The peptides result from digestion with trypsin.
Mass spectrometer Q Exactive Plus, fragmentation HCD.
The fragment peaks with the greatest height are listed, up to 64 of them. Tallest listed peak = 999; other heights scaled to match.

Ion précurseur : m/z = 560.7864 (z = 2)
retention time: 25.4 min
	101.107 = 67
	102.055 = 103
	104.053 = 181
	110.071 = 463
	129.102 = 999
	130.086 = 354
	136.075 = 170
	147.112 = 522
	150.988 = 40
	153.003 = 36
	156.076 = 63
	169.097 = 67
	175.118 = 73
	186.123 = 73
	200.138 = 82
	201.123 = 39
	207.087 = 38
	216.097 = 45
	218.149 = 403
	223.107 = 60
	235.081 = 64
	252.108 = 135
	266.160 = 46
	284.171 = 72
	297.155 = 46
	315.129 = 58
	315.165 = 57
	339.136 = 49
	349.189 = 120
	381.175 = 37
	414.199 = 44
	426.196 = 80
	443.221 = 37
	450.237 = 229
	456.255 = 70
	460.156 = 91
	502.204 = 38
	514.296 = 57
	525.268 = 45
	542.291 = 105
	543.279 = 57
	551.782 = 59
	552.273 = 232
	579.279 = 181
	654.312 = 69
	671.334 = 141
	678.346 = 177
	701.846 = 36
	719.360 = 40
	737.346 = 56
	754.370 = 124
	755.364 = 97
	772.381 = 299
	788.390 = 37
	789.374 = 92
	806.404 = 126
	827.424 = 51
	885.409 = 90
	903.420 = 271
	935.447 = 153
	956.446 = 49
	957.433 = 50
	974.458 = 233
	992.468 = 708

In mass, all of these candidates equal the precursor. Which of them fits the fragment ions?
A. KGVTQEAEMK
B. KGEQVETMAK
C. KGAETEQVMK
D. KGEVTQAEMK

Select B (KGEQVETMAK). Totals of matched b and y ions: 6 for A, 17 for B, 5 for C and 7 for D.

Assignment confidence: confident, 99%
Assignments:
101.107 a(1)
102.055 E immonium
104.053 M immonium
129.102 y(1)-H2O
130.086 y(1)-NH3
147.112 y(1)
169.097 b(2)-NH3
186.123 b(2)
200.138 y(2)-H2O
201.123 y(2)-NH3
218.149 y(2)
297.155 b(3)-H2O
315.129 int GEQ
315.165 b(3)
349.189 y(3)
414.199 int GEQV
426.196 b(4)-NH3
443.221 b(4)
450.237 y(4)
514.296 a(5)
525.268 b(5)-NH3
542.291 b(5)
551.782 prec-H2O^2+
552.273 prec-NH3^2+
579.279 y(5)
654.312 b(6)-NH3
671.334 b(6)
678.346 y(6)
754.370 b(7)-H2O
772.381 b(7)
788.390 y(7)-H2O
789.374 y(7)-NH3
806.404 y(7)
885.409 b(8)-H2O
903.420 b(8)
935.447 y(8)
956.446 b(9)-H2O
957.433 b(9)-NH3
974.458 b(9)
992.468 y(9)